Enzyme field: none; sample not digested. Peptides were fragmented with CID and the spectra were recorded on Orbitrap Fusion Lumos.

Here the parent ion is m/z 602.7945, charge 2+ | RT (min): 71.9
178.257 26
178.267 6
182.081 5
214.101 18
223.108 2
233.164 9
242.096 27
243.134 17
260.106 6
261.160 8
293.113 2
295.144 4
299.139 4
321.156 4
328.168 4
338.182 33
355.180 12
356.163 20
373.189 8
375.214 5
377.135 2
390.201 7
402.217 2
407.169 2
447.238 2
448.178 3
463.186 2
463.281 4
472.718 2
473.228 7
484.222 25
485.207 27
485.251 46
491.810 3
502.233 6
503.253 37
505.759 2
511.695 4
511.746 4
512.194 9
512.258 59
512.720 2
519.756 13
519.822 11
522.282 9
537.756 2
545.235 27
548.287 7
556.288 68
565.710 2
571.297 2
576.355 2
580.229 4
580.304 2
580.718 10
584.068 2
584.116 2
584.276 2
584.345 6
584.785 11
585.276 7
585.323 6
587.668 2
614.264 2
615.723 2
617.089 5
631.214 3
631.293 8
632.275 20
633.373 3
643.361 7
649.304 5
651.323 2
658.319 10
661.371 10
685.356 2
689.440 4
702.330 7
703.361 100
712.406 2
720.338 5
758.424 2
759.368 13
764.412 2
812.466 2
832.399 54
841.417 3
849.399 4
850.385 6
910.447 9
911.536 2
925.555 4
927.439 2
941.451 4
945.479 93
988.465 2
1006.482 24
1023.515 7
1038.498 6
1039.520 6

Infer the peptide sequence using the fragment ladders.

Precursor m/z 602.7945, charge 2+, neutral mass 1203.574 Da.

The y-ion series, read from the C-terminus, with a start of 19.018 (water plus a proton):
y1 182.081: +163.063 = Y
y2 338.182: +156.101 = R
y3 485.251: +147.069 = F
y4 556.288: +71.037 = A
y5 703.361: +147.073 = F
y6 832.399: +129.038 = E
y7 945.479: +113.080 = L/I
What remains between the final y ion and the whole peptide (MH+)? 259.10 = a gap, perhaps C + R, or M + Q

In the b series, reading runs from the N-terminus and begins at a proton (1.007):
b2 260.106: +259.099 = a gap, perhaps C + R, or M + Q
b3 373.189: +113.083 = L/I
b4 502.233: +129.044 = E
b5 649.304: +147.071 = F
b6 720.338: +71.034 = A
b8 1023.515: +303.177 = a gap, perhaps F + R
MH+ less water exceeds the last b ion by 163.06, corresponding to Y

Putting the steps together: <259.099>LEFAFRY. This is not a full sequence. Each L may be isoleucine.

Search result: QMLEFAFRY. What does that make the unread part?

259.099 Da is QM, whose residues add up to 259.099.
The whole peptide comes to 1203.575 Da, against 1203.574 measured.

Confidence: firm, 99%
Ions assigned: 182.081 (y1), 242.096 (b2-H2O), 243.134 (internal LE), 260.106 (b2), 321.156 (y2-NH3), 338.182 (y2), 355.180 (b3-H2O), 356.163 (b3-NH3), 373.189 (b3), 375.214 (internal AFR), 390.201 (internal LEF), 484.222 (b4-H2O), 485.207 (b4-NH3), 485.251 (y3), 502.233 (b4), 503.253 (b8-H2O^2), 512.258 (b8^2), 522.282 (internal FAFR), 556.288 (y4), 631.293 (b5-H2O), 632.275 (b5-NH3), 649.304 (b5), 702.330 (b6-H2O), 703.361 (y5), 720.338 (b6), 832.399 (y6), 849.399 (b7-H2O), 850.385 (b7-NH3), 945.479 (y7), 1006.482 (b8-NH3), 1023.515 (b8)
Looks chimeric with: IFWTLPHEY (2+), giving 261.160 (b2), 447.238 (b3), 545.235 (y4), 548.287 (b4), 658.319 (y5), 661.371 (b5), 758.424 (b6), 759.368 (y6)